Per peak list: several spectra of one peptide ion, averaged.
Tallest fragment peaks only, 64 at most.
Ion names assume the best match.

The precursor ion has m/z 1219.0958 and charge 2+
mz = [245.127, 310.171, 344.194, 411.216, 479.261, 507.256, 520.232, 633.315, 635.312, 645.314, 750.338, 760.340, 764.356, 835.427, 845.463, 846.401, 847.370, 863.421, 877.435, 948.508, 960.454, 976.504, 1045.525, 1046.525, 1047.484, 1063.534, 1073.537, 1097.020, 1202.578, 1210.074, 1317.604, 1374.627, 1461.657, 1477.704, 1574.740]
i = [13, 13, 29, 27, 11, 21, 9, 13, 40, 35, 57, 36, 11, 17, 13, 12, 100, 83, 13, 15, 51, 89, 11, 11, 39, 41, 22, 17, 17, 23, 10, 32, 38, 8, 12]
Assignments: 245.13: b2, 310.17: y2, 344.19: b3, 411.22: y3, 479.26: a4, 507.26: b4, 520.23: internal YQDL, 635.31: b5, 645.31: y5, 750.34: b6, 760.34: y6, 835.43: a7, 846.40: b7-NH3, 847.37: y7, 863.42: b7, 948.51: a8, 960.45: y8, 976.50: b8, 1045.53: b9-H2O, 1046.53: b9-H2O M+1, 1047.48: y18^2, 1063.53: b9, 1073.54: y9, 1097.02: y19^2, 1202.58: y10, 1210.07: precursor-H2O^2, 1317.60: y11, 1374.63: y12, 1461.66: y13, 1477.70: b13, 1574.74: y14
Peptide: MLVYQDLLSGDELLSDSFTYK, secure
Theoretical neutral mass: 2436.1770 Da; Backbone bonds with an ion: 17 of 20; Protein match: Translationally-controlled tumor protein homolog (TCTP, Q8H6A5)

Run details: The sample was taken from Zea mays. Method used for fragmentation: CID.